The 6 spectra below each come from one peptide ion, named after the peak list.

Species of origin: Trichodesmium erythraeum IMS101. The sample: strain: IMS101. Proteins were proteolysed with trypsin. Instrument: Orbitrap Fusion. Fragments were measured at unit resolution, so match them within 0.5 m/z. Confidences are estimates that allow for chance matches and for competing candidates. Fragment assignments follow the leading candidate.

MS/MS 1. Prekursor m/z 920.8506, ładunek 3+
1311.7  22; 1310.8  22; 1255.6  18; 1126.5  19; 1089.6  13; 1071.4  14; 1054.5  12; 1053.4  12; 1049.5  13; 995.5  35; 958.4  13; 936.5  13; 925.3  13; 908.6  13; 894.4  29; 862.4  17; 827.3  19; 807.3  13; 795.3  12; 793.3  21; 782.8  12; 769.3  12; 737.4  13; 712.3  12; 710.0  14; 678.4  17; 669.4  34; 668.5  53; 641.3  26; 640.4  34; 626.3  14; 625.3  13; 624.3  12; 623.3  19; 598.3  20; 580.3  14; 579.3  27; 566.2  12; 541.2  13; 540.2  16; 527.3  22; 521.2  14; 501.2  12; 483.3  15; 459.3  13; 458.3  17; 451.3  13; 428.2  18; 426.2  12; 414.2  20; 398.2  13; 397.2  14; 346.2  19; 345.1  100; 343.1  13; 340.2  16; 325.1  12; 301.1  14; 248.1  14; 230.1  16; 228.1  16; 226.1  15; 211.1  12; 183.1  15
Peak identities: y2 +TK 248.1, y3 +P 345.1, y4 +L 458.3, y6 +PL 668.5, y12 1310.8, y13^2 +I 712.3, b4 428.2, b5 +V 527.3, b6 +V 626.3, a6 598.3, y2-H2O or y4^2 230.1, y12+i 1311.7
Call: ITVNVVAPGAAENTIGLEETIPLLPTK (probable, 90%)
Chemical formula: C124H210N30O40
Error: -0.8 ppm
Source protein: Dihydropteridine reductase (Tery_0696, Q118E3)
Position in protein: 177-203
Measured neutral mass: 2759.530 Da

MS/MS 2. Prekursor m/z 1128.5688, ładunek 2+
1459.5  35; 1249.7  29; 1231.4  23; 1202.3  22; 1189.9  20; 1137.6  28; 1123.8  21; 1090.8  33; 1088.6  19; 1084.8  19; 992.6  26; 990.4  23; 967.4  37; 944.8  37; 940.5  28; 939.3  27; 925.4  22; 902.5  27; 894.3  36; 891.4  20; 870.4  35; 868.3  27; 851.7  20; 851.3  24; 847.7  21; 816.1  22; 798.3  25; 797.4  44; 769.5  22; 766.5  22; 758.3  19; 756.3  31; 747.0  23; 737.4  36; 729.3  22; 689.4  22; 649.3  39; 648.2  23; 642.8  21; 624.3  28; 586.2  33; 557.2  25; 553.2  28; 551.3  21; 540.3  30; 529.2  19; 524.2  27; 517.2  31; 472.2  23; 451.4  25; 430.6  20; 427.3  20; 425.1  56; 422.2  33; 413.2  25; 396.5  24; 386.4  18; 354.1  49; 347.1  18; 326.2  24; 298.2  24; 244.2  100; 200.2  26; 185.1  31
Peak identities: y2 +PK 244.2, y5 +EYL 649.3, y7 +IE 891.4, y13 1459.5, b3 +[-17.0265]-QEL 354.1, b4 +A 425.1, b5 +D 540.3, b7 +QE 797.4, b8 +A 868.3, b9 +A 939.3, b8-NH3 851.3, a3 326.2, b7+i 798.3
Call: [-17.0265]-QELADQEAAELAIIEEYLPK (probable, 90%)
Chemical formula: C101H158N22O36
Error: +0.9 ppm
Source protein: GatB/Yqey (Tery_0596, Q118N4)
Position in protein: 77-96
Measured neutral mass: 2255.123 Da

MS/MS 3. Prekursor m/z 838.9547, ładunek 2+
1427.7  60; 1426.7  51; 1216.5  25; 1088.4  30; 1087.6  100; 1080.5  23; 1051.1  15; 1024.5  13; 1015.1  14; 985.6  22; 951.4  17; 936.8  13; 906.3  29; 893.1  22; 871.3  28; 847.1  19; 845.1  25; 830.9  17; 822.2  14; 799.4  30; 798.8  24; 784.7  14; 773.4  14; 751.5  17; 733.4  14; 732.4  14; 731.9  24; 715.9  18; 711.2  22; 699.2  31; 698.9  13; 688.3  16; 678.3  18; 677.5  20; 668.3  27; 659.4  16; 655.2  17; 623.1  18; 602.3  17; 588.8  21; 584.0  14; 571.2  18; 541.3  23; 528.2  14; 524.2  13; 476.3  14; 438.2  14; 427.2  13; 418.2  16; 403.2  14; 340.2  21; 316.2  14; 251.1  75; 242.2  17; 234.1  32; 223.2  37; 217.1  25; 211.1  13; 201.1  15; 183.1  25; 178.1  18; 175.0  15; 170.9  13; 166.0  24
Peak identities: y1 +R 175.0, y6 732.4, y9 +PEE 1087.6, y10 +E 1216.5, y12 +PI 1426.7, b2 +LH 251.1, y3-NH3 418.2, a2 223.2, a6 659.4, y9+i 1088.4
Call: LHPIEPEESLPFIR (probable, 90%)
Chemical formula: C78H121N19O22
Error: +0.9 ppm
Source protein: Uroporphyrinogen decarboxylase (hemE, Q114U6)
Position in protein: 113-126
Measured neutral mass: 1675.895 Da

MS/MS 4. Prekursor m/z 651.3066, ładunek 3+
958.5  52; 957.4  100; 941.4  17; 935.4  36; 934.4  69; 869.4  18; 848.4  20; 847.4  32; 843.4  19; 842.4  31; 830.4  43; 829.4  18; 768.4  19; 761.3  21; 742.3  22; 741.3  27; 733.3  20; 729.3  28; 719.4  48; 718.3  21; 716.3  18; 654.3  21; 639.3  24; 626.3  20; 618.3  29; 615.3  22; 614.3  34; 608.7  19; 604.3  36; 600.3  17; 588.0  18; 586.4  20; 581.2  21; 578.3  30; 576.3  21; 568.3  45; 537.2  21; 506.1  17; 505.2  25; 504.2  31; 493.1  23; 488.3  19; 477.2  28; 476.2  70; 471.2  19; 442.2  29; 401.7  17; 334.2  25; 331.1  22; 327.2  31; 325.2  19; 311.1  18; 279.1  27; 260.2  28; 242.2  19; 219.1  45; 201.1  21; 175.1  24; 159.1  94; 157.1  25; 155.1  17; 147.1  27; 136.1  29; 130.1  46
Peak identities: y1 +K 147.1, y2 +I 260.2, y4 +SE 476.2, y5 +Q 604.3, y6 +D 719.4, y7 +Q 847.4, y8 +S 934.4, b3 +M[+15.9949]VS 334.2, b5 +GI 504.2, b7 +VD 718.3, y2-H2O 242.2, y7-H2O 829.4, a2 219.1, imm(W) 159.1, y4+i 477.2, y7+i 848.4, y8+i 935.4
Call: M[+15.9949]VSGIVDNWSQDQSEIK (secure, 99%)
Chemical formula: C82H130N22O31S
Error: -0.7 ppm
Source protein: MscS Mechanosensitive ion channel (Tery_4761, Q10VK9)
Position in protein: 266-282
Measured neutral mass: 1950.898 Da

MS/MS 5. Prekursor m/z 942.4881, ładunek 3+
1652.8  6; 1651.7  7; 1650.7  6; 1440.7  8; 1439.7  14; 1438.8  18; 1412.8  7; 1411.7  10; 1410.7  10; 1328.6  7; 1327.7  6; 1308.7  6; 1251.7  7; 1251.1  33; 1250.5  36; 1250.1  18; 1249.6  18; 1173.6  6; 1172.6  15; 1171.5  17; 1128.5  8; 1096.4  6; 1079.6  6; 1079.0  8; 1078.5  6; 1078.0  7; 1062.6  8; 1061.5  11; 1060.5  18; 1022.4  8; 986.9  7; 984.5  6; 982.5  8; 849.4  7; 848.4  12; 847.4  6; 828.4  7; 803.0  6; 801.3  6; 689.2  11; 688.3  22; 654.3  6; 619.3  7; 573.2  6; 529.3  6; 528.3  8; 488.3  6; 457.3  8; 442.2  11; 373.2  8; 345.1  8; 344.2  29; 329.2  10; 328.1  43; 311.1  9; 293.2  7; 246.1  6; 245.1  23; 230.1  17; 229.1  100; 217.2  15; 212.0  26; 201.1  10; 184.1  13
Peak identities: y3 +LIK 373.2, y4 +D 488.3, y4^2 245.1, y5 +M 619.3, y7 +TQ 848.4, y9 +PD 1060.5, y12 +GPL 1327.7, y20^2 1078.0, y22^3 +FV 801.3, y23^2 +P 1250.1, b2 +NN 229.1, b3 +V 328.1, b2-NH3 212.0, b3-NH3 311.1, b6-NH3 654.3, b10-NH3 982.5, b12-H2O 1250.5, a2 201.1, y7+i 849.4, y9+i 1061.5
Call: NNVPFVLAGSIRDDGPLPDTQMDLIK (probable, 90%)
Chemical formula: C124H201N33O40S
Error: -0.2 ppm
Source protein: ornithine cyclodeaminase (Tery_4659, Q10VU6)
Position in protein: 590-615
Measured neutral mass: 2824.442 Da

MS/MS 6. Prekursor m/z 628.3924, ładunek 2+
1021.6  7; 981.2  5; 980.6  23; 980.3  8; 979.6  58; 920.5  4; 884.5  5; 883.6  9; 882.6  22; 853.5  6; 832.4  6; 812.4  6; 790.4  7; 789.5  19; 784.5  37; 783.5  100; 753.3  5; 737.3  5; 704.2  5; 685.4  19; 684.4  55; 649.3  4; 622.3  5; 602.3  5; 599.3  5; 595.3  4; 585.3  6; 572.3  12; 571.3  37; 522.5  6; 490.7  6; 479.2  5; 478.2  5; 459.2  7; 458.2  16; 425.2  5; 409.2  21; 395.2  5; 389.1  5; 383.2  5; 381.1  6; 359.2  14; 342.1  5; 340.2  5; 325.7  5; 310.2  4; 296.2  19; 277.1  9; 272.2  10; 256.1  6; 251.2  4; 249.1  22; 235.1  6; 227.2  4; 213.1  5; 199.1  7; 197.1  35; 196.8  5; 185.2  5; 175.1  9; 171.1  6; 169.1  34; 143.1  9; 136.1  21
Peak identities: y1 +R 175.1, y2 +P 272.2, y3 +S 359.2, y4 +V 458.2, y5 +I 571.3, y6 +I 684.4, y7 +V 783.5, y8 +V 882.6, y9 +P 979.6, b2 +IY 277.1, y3-NH3 342.1, a2 249.1, imm(Y) 136.1, y7+i 784.5, y8+i 883.6
Call: IYPVVIIVSPR (secure, 99%)
Chemical formula: C61H102N14O14
Error: +0.2 ppm
Source protein: Cytochrome P450 (Tery_0181, Q11A02)
Position in protein: 316-326
Measured neutral mass: 1254.770 Da